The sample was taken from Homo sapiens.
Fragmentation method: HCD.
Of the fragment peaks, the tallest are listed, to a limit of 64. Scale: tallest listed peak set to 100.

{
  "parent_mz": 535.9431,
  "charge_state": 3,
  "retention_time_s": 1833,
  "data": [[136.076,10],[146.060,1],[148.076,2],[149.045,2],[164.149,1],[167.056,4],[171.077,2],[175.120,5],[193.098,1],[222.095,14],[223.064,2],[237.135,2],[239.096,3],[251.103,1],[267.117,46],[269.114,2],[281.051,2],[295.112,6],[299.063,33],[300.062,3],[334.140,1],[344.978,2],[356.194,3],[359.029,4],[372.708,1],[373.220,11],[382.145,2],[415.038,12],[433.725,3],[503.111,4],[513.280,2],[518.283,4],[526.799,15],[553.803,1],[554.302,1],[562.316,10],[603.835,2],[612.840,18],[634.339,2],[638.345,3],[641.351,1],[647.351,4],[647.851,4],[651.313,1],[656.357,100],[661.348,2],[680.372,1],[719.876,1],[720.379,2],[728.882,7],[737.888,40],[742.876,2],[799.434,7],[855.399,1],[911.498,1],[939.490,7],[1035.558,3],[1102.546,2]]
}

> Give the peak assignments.
175.12 y1 +R, 373.22 y3 +PT, 799.43 y7, 526.80 y9(2+) +PR, 562.32 y10(2+) +A, 612.84 y11(2+) +T, 656.36 y12(2+) +S, 737.89 y13(2+) +Y, 295.11 b2 +MY, 382.15 b3 +S, 356.19 y3-17, 1035.56 y9-17, 518.28 y9-17(2+), 553.80 y10-17(2+), 603.84 y11-18(2+), 647.35 y12-18(2+), 728.88 y13-18(2+), 267.12 a2, 251.10 int(YS), 680.37 int(PRPSLE), 136.08 imm. Y, 554.30 y10-17(2+) 13C, 647.85 y12-18(2+) 13C

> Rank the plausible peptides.
MYSTAPRPSLEPTR (firm, 99%)

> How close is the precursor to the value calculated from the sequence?
The calculated value is m/z 535.9400, and the resulting error is +5.8 ppm.

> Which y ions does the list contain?
y1, y3, y7, y9, y10, y11, y12 and y13.

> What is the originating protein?
[Pyruvate dehydrogenase (acetyl-transferring)] kinase isozyme 3, mitochondrial (PDK3, Q15120), residues 304 to 317.